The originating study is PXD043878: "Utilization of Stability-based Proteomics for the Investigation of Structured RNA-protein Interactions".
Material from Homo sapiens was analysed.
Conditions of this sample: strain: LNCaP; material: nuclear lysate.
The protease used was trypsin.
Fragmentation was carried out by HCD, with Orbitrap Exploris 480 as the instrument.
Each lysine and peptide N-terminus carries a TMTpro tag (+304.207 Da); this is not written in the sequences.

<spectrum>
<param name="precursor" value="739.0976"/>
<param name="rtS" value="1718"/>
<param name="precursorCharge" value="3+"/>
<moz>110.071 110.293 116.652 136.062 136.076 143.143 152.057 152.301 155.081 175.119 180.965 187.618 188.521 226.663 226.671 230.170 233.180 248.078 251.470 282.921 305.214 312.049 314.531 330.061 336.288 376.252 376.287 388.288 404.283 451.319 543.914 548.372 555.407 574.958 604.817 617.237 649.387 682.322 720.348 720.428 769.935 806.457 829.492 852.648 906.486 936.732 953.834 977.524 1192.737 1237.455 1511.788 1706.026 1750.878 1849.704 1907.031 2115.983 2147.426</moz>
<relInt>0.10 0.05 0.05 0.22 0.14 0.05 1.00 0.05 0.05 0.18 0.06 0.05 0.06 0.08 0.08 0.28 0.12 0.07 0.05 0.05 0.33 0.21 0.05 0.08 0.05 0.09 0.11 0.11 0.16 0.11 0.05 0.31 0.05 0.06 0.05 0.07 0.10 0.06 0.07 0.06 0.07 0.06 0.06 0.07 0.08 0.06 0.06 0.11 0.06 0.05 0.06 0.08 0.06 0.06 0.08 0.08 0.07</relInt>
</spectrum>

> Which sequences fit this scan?
VSSAEGAAKEEPK, 99%

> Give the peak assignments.
y1 (451.32); y2 (548.37); y4 (806.46); b1 (404.28); b4 (649.39); b7 (906.49); b8 (977.52); b10++ (769.94); a1 (376.29); cleaved tag (305.21)